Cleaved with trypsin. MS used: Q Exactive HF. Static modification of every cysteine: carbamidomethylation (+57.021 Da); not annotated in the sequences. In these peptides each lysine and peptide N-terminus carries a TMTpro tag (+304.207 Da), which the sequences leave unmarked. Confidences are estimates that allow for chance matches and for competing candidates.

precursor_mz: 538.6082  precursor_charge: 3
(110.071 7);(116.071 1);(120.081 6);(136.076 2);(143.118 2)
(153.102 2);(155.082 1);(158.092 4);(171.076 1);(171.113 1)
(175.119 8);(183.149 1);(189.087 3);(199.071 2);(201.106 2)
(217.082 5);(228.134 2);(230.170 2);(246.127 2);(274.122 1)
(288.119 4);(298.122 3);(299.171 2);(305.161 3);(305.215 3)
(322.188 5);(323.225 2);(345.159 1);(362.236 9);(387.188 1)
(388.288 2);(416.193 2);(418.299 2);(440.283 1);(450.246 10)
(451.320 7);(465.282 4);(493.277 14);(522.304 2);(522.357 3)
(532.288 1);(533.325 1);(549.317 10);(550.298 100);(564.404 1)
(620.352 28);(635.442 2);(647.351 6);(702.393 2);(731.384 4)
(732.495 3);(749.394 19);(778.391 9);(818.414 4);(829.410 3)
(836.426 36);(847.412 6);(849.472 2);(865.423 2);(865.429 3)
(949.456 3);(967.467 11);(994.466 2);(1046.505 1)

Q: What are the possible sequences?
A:
* GMGPMSEAVQFR | 99%

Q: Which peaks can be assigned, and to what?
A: imm(F) at 120.08; internal AV-CO at 143.12; internal GP at 155.08; y(1)-NH3+ at 158.09; internal AV at 171.11; y(1)+ at 175.12; internal SE-CO at 189.09; internal SE-H2O at 199.07; internal SE at 217.08; internal VQ at 228.13; internal SEA at 288.12; internal AVQ at 299.17; y(2)-NH3+ at 305.16; whole tag at 305.22; y(2)+ at 322.19; b(1)+ at 362.24; internal SEAV at 387.19; y(3)+ at 450.25; a(2)+ at 465.28; b(2)+ at 493.28; a(3)+ at 522.30; b(3)-H2O+ at 532.29; y(4)+ at 549.32; b(3)+ at 550.30; y(5)+ at 620.35; b(4)+ at 647.35; y(6)-H2O+ at 731.38; y(6)+ at 749.39; b(5)+ at 778.39; y(7)-H2O+ at 818.41; y(7)+ at 836.43; b(6)-H2O+ at 847.41; b(6)+ at 865.42; y(8)-H2O+ at 949.46; y(8)+ at 967.47; b(7)+ at 994.47; y(9)-H2O+ at 1046.51

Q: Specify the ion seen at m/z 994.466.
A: The ion b(7)+ accounts for m/z 994.466: the first 7 residues (GMGPMSE), charge 1+.

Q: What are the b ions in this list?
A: b1, b2, b3, b4, b5, b6 and b7.

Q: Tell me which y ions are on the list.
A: y1, y2, y3, y4, y5, y6, y7 and y8.

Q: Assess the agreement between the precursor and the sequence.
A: From the calculated m/z, 538.6082, an error of +0.1 ppm follows.